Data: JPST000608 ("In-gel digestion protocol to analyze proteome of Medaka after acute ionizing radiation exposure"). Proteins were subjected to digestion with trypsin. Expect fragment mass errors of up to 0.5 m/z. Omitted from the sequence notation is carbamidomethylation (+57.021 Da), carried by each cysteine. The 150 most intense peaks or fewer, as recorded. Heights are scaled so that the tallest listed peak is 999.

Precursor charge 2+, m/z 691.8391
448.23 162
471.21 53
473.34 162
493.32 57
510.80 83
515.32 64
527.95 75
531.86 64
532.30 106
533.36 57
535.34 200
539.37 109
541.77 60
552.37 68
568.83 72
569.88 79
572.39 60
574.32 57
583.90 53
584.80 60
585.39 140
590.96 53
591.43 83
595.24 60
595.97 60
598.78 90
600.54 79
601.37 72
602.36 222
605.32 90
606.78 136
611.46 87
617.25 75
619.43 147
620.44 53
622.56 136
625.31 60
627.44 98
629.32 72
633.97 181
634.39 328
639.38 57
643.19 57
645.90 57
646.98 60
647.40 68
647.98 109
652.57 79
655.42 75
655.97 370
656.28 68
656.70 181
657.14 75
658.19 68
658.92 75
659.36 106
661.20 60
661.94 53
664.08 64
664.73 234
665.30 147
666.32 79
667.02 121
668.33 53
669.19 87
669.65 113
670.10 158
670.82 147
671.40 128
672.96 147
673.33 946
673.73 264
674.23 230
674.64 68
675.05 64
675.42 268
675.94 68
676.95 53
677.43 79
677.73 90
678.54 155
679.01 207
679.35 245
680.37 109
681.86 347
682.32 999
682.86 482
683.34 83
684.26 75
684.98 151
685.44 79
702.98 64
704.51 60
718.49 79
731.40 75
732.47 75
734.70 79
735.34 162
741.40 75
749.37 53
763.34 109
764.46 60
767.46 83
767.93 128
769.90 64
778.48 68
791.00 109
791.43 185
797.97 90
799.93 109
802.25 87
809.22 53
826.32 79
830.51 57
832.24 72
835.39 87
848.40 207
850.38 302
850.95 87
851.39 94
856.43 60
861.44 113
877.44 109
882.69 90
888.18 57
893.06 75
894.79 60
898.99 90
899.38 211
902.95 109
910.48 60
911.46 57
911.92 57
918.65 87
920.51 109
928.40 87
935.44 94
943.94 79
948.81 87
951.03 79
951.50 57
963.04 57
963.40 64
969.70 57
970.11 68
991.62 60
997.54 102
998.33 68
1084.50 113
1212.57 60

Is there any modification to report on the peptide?
Modifications to report: none.

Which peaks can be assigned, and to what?
y3 +CIR (448.23) | y4 +S (535.34) | y5 +V (634.39) | y6 +E (763.34) | y7 +S (850.38) | y8 +F (997.54) | y9 +S (1084.50) | y10 +Q (1212.57) | y10^2+ (606.78) | b7 (749.37) | b8 +V (848.40) | b9 +S (935.44) | b5-H2O (515.32) | b7-H2O (731.40) | parent-H2O^2+ (682.86) | y6 isotope (764.46)

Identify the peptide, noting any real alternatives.
1. GLQSFSEVSCIR, confident

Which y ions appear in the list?
y3, y4, y5, y6, y7, y8, y9 and y10.